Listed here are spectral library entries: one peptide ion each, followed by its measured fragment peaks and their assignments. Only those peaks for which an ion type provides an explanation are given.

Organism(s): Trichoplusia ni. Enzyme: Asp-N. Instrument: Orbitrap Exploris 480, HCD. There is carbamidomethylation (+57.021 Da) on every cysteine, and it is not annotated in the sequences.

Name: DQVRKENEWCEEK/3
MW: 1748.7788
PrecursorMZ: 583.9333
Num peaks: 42
129.102 100 y1-H2O
130.087 60 y1-NH3
133.043 15 immonium C(cam)
147.113 59 y1
159.092 51 immonium W
216.098 11 a2
227.066 18 b2-NH3
244.093 67 b2
258.145 38 y2-H2O
276.155 54 y2
290.082 12 int CE
369.697 9 b6-H2O++
378.705 12 b6++
387.187 15 y3-H2O
405.199 22 y3
419.124 12 int CEE
499.261 15 b4
500.248 14 b8++
545.593 28 y12+++
565.228 70 y4
577.930 20 p-H2O+++
578.259 34 p-NH3+++
593.285 13 b9++
627.359 19 b5
664.291 9 b10-H2O++
673.301 22 b10++
695.811 13 y10-NH3++
704.320 26 y10++
737.826 23 b11++
738.393 10 b6-H2O
744.850 9 y11-H2O++
745.342 23 y11-NH3++
751.308 62 y5
753.854 54 y11++
754.355 55 y11++ isotope
756.405 28 b6
793.836 13 b12-NH3++
802.347 14 b12++
880.354 24 y6
994.397 14 y7
999.493 23 b8
1185.578 9 b9
Confidence: 99%

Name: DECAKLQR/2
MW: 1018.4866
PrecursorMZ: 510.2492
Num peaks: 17
133.043 64 immonium C(cam)
175.119 38 y1
217.082 71 a2
245.077 24 b2
303.178 32 y2
379.704 10 y6-NH3++
388.215 66 y6++
405.108 20 b3
416.261 77 y3
441.281 8 int AKLQ
443.733 24 y7-H2O++
452.736 35 y7++
501.738 14 p-NH3++
544.356 59 y4
615.394 100 y5
717.318 10 b6
775.426 80 y6
Confidence: 99%